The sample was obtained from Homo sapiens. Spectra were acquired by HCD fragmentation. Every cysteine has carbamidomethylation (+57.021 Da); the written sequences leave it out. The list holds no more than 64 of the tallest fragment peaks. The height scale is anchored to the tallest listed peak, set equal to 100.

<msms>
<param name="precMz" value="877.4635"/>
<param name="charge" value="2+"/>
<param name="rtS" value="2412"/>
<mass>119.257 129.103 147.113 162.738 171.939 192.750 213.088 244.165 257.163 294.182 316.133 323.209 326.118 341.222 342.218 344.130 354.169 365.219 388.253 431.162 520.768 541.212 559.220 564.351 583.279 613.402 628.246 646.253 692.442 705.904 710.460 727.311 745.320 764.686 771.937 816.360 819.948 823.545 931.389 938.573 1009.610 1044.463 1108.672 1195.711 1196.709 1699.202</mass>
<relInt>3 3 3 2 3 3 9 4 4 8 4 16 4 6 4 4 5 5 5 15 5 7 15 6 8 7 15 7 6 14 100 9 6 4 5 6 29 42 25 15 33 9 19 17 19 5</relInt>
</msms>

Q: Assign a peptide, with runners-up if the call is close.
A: DPMSQSVADLPPKLQK
Match confidence: near certain
Lower-ranked matches: n/a

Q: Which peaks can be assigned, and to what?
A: 129.103: y(1)-H2O | 147.113: y(1) | 213.088: b(2) | 257.163: y(2)-H2O | 316.133: a(3) | 323.209: PPK internal | 326.118: b(3)-H2O | 344.130: b(3) | 388.253: y(3) | 431.162: b(4) | 541.212: b(5)-H2O | 559.220: b(5) | 564.351: PPKLQ internal | 613.402: y(5) | 628.246: b(6)-H2O | 646.253: b(6) | 705.904: y(13)^2 | 710.460: y(6) | 727.311: b(7)-H2O | 745.320: b(7) | 816.360: b(8) | 819.948: y(15)^2 | 823.545: y(7) | 931.389: b(9) | 938.573: y(8) | 1009.610: y(9) | 1044.463: b(10) | 1108.672: y(10) | 1195.711: y(11) | 1196.709: y(11) 13C

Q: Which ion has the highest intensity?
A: Peak m/z 710.460 -> y(6): the last 6 residues (PPKLQK), charge 1+.

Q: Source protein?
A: G protein-activated inward rectifier potassium channel 1 (KCNJ3, P48549), residues 461 to 476.

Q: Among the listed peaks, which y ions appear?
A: y1, y3, y5, y6, y7, y8, y9, y10, y11, y13 and y15.